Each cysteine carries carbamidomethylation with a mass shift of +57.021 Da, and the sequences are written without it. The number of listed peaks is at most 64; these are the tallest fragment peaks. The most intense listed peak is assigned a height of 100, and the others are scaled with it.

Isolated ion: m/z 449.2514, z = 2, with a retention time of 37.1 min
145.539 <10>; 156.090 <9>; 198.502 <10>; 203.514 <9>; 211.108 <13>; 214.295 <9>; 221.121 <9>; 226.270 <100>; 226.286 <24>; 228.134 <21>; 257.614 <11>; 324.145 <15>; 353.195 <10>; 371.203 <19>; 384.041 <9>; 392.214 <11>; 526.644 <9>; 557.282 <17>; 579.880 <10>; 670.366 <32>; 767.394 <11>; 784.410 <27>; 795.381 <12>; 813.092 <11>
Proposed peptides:
- LNIWHSK: near certain
PTMs: none
Formula: C42H64N12O10
Precursor error: +1.6 ppm
Backbone bonds with an ion: 4 of 6
Interpreted peaks:
211.11 b(2)-17
228.13 b(2)
353.20 y(3)-18
371.20 y(3)
557.28 y(4)
670.37 y(5)
784.41 y(6)

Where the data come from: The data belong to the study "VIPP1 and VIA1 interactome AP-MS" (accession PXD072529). Species listed for the study: Synechocystis sp. PCC 6803 and Chlamydomonas reinhardtii. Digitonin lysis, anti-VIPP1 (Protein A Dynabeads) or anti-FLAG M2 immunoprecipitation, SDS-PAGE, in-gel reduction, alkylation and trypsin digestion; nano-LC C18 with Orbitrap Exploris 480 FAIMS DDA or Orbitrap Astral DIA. Conditions of this sample: extract: co-immunoprecipitation eluate, in-gel trypsin digest. enzyme=trypsin. Which fragmentation method? HCD.